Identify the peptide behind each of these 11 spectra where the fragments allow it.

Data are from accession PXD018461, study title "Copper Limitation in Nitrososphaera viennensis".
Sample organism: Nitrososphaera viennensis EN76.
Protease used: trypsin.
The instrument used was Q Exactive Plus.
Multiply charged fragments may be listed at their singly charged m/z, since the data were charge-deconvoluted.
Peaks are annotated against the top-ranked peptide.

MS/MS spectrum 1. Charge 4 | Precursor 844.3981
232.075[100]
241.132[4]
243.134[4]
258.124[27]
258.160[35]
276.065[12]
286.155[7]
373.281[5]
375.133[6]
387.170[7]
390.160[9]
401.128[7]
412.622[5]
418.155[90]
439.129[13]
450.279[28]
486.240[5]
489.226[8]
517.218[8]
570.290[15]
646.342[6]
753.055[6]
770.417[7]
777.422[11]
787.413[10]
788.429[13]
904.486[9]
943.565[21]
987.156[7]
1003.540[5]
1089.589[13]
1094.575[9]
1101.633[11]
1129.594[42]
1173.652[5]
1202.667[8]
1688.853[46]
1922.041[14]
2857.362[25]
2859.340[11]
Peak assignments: y3 +FRK 450.279, y6 +PTE 777.422, y19^3 753.055, b2 +C[+57.0215]A 232.075, b3 +W 418.155, b4 +V 517.218, a3 390.160, a4 489.226, internal-VC[+57.0215]D 375.133, internal-C[+57.0215]DY 439.129
Peptide call: C[+57.0215]AWVC[+57.0215]DYYAEHAEAFLRDQIVPTEFRK
Probability: 60%
Not ruled out: another sequence or form (prob. 40%)
Precursor neutral mass: 3373.563 Da

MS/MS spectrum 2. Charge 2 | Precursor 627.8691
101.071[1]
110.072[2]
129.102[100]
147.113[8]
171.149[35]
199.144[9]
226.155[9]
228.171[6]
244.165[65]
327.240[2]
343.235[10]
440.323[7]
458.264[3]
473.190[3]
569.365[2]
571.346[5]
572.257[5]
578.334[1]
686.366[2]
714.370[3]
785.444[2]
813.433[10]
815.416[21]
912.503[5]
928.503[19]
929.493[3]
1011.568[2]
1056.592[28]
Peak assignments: y1 +K 147.113, y2 +P 244.165, y3 +V 343.235, y4 +D 458.264, y5 +I 571.346, y6 +D 686.366, y7 +E 815.416, y8 +I 928.503, y9 +K 1056.592, y10^2 +V 578.334, b2 +VV 199.144, b3 +K 327.240, b4 +I 440.323, b5 +E 569.365, b8 +DID 912.503, b9 +V 1011.568, y1-H2O 129.102, y2-H2O 226.155, a2 171.149, internal-VK 228.171, internal-EDID 473.190
Peptide call: VVKIEDIDVPK
Probability: 99%
Mass error: +0.4 ppm
Matched intensity: 93%
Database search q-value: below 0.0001
Source protein: Putative NAD-dependent alcohol dehydrogenase (adh4, A0A060HUC6)
Precursor neutral mass: 1253.724 Da
Order not shown by the fragments: none

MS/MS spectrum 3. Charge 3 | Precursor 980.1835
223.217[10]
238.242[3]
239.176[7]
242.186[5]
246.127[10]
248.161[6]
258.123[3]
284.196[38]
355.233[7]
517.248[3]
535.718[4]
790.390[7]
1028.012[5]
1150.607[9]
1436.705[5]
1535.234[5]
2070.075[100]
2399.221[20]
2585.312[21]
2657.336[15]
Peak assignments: y2 +TK 248.161, b3 +VAI 284.196, b4 +A 355.233
Peptide call: VAIAWTLDPHEMRGDKIDLLSSLETK
Probability: 60%
Not ruled out: another sequence or form (prob. 40%)
Precursor neutral mass: 2937.529 Da

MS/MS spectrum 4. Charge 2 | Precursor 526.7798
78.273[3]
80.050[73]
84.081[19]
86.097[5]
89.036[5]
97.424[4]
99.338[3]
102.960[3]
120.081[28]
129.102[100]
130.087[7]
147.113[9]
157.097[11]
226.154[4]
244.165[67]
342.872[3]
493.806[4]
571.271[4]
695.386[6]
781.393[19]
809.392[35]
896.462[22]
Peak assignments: y1 +K 147.113, y2 +P 244.165, y7 896.462, b2 +GV 157.097, b7 809.392, y1-NH3 130.087, y2-H2O 226.154, a2 129.102, a7 781.393, immonium K-NH3 84.081, immonium F 120.081
Peptide call: GVFGRYEPK
Probability: 90%
Mass error: -0.0 ppm
Matched intensity: 74%
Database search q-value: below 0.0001
Source protein: Methylmalonyl-CoA mutase, large subunit (mut, A0A060HUM7)
Precursor neutral mass: 1051.545 Da
Order not shown by the fragments: G1-V2, F3-E7

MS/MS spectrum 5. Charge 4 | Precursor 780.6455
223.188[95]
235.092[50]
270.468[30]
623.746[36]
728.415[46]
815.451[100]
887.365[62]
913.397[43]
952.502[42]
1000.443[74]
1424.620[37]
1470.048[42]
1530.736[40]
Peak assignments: y6 728.415, y7 +S 815.451, y8 +H 952.502, b8 887.365, b9 +L 1000.443
Peptide call: AMFAHDDVLEVEDDLAAIIVHSPEEIIK
Probability: 60%
Not ruled out: another sequence or form (prob. 40%)
Precursor neutral mass: 3118.553 Da

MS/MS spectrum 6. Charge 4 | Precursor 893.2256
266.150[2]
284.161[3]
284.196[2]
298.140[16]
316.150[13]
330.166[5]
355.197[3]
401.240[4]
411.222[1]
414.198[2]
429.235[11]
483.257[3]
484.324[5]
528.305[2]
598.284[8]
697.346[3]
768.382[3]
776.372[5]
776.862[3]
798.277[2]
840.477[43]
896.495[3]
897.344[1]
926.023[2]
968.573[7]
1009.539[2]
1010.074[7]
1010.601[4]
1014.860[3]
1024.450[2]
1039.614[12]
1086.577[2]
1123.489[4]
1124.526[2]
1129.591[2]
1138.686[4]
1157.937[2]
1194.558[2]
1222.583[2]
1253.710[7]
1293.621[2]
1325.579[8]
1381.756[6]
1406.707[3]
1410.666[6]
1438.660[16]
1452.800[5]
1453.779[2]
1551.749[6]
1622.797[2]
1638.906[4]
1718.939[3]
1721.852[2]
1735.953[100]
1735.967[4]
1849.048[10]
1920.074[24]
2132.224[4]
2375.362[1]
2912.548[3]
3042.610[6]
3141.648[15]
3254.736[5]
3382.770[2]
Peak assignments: y4 484.324, y7 +PMQ 840.477, y8 +K 968.573, y9 +A 1039.614, y10 +V 1138.686, y11 +D 1253.710, y12 +Q 1381.756, y13 +A 1452.800, y15 +SV 1638.906, y16 +P 1735.953, y17 +L 1849.048, y18 +A 1920.074, y19^2 +V 1010.074, y20 +L 2132.224, y27 3042.610, y27^3 1014.860, y28 +V 3141.648, y29 +I 3254.736, b3 +VSE 316.150, b4 +I 429.235, b5 +V 528.305, b11 1325.579, b12 +L 1438.660, b13 +L 1551.749, b13^2 776.372, b15 +VA 1721.852, y16-NH3 1718.939, b3-H2O 298.140, b4-H2O 411.222, a4 401.240, a12 1410.666, internal-PSV-H2O 266.150, internal-PSV 284.161, internal-LVA 284.196, internal-SEI 330.166, internal-PSVA 355.197, internal-VAQD 414.198, internal-PSVAQ 483.257, internal-PSVAQD 598.284
Peptide call: VSEIVENC[+57.0215]QHELLVALPSVAQDVAKPMQPVLR
Probability: 99%
Mass error: -0.4 ppm
Matched intensity: 86%
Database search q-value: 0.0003
Source protein: Transcription regulator, TrmB (NVIE_007550, A0A060HHE0)
Precursor neutral mass: 3568.873 Da
Order not shown by the fragments: V1-E3, E6-E11, S18-V19, P26-Q28, P29-R32

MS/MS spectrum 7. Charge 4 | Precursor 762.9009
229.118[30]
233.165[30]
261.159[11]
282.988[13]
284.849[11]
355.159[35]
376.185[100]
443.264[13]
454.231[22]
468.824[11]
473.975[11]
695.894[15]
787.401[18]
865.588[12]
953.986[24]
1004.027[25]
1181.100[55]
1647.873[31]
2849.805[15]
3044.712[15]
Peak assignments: y12^2 695.894, y15 +AAD 1647.873, y17^2 +MQ 953.986, y21^3 787.401, b2 +LD 229.118, b3 +F 376.185, internal-FI-CO 233.165, internal-FI 261.159, internal-PEQ 355.159, internal-PEQV 454.231
Peptide call: LDFIVTPEQVMQAADGIDKDRAVFTLR
Probability: 60%
Not ruled out: another sequence or form (prob. 40%)
Precursor neutral mass: 3047.574 Da

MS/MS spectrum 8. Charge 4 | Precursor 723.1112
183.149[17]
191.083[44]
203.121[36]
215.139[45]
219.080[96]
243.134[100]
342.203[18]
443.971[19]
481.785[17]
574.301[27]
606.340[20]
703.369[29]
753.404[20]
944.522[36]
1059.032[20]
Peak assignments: y13^2 703.369, b2 +SM 219.080, a2 191.083
Peptide call: SMVSSGTGMLVGFMVGDMDATVKELKAK
Probability: 60%
Not ruled out: another sequence or form (prob. 40%)
Precursor neutral mass: 2888.416 Da

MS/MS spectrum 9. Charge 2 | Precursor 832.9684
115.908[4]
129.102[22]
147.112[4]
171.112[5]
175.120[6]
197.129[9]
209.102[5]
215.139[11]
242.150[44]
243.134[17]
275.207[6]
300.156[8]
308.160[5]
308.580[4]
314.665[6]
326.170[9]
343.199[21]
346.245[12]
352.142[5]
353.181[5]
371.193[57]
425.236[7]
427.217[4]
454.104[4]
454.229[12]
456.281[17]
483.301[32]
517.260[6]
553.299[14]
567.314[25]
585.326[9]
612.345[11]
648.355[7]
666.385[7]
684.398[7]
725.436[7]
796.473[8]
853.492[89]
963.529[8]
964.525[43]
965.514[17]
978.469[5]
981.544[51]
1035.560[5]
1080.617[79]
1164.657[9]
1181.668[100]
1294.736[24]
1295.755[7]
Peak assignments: y1 +K 147.112, y2 +K 275.207, y3 +A 346.245, y4 +H 483.301, y5 +E 612.345, y6 +L 725.436, y7 +A 796.473, y8 +G 853.492, y9 +Q 981.544, y10 +V 1080.617, y11 +T 1181.668, y12 +L 1294.736, b3 +AGL 242.150, b4 +E 371.193, b6 +LT 585.326, b7 +V 684.398, y1-H2O 129.102, y9-H2O 963.529, y9-NH3 964.525, y11-NH3 1164.657, b4-H2O 353.181, b6-H2O 567.314, b7-H2O 666.385, a4 343.199, internal-GL 171.112, internal-LT-H2O 197.129, internal-HA 209.102, internal-LT 215.139, internal-LE 243.134, internal-GLE 300.156
Peptide call: AGLELTVQGALEHAKK
Probability: 99%
Mass error: -2.1 ppm
Matched intensity: 84%
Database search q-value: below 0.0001
Source protein: 2-oxoacid oxidoreductase (ferredoxin) (NVIE_029480, A0A060HUY1)
Precursor neutral mass: 1663.922 Da
Order not shown by the fragments: A1-L3

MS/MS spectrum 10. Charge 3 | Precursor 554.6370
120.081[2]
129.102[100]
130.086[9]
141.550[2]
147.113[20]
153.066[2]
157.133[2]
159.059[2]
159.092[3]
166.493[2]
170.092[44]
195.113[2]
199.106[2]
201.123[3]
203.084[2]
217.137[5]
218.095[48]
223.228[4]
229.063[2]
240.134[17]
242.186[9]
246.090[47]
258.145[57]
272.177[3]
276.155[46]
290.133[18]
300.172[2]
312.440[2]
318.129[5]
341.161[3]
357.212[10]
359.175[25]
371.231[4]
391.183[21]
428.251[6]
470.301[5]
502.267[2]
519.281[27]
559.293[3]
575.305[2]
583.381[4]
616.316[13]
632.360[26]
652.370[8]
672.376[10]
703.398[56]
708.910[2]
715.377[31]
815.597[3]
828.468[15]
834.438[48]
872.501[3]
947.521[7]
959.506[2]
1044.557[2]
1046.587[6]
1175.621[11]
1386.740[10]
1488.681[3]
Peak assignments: y1 +K 147.113, y2 +E 276.155, y3 +D 391.183, y4 +K 519.281, y5 +L 632.360, y6 +A 703.398, y7 +M 834.438, y8 +L 947.521, y9 +V 1046.587, y10 +E 1175.621, y11^2 +K 652.370, y12^2 +I 708.910, b2 +NM 246.090, b3 +I 359.175, b5 +KE 616.316, b6 +V 715.377, b7 +L 828.468, b8 +M 959.506, b12 1386.740, y1-H2O 129.102, y1-NH3 130.086, y2-H2O 258.145, b2-NH3 229.063, b3-H2O 341.161, a2 218.095, internal-MA 203.084, internal-IK 242.186, internal-KEV 357.212, internal-IKE 371.231, internal-ALKD 428.251, internal-MIKE 502.267
Peptide call: NMIKEVLMALKDEK
Probability: 99%
Mass error: -0.0 ppm
Matched intensity: 81%
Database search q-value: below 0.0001
Source protein: UPF0147 protein NVIE_006610 (NVIE_006610, A0A060HMR4)
Precursor neutral mass: 1660.889 Da
Order not shown by the fragments: N1-M2

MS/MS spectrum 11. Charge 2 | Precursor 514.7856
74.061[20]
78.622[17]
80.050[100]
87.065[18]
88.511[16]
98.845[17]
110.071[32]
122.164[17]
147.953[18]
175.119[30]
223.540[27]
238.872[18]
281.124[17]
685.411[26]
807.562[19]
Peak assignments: y1 +R 175.119, y5 685.411, immonium T 74.061, immonium H 110.071
Peptide call: AGTNHFIIR
Probability: 90%
Mass error: +0.3 ppm
Matched intensity: 28%
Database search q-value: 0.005
Source protein: Luciferase-like monooxygenase family protein (NVIE_015060, A0A060HKE5)
Precursor neutral mass: 1027.557 Da
Order not shown by the fragments: A1-N4, H5-I8